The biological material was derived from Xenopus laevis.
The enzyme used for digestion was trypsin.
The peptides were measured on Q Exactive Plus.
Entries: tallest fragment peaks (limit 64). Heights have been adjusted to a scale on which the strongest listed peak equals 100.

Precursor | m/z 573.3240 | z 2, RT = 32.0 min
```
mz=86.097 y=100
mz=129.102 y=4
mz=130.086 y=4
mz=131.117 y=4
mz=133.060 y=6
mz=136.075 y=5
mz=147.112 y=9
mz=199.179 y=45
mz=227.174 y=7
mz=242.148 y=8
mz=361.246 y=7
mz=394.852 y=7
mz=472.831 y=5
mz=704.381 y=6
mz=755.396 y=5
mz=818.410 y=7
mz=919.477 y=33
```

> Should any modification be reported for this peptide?
No modification to report.

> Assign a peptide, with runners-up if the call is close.
LLTNDEVTIK, probability 99%

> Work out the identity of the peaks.
147.11 (y1+); 361.25 (y3+); 704.38 (y6+); 818.41 (y7+); 919.48 (y8+); 227.17 (b2+); 129.10 (y1-H2O+); 130.09 (y1-NH3+); 199.18 (a2+); 86.10 (immonium L/I)